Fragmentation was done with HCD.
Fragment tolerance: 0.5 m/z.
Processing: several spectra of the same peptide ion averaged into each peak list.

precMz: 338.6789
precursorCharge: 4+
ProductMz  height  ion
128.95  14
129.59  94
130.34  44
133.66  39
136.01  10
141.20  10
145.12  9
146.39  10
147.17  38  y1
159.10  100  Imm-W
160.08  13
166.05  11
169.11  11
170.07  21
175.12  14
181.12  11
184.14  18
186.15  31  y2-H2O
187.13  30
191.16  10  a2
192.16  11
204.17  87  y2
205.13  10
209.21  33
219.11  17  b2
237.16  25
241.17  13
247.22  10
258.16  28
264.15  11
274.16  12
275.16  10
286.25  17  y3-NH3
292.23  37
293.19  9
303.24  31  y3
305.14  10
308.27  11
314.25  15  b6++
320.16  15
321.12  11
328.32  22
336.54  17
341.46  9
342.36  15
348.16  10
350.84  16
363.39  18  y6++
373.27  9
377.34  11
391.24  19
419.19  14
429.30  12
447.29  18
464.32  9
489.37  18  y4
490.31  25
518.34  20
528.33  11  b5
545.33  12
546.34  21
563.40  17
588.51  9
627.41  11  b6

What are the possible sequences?
1. M(ox)AHTAVHVWVGK: 99%

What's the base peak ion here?
Ion: Imm-W. m/z: 159.10. Corresponds to the immonium ion of tryptophan.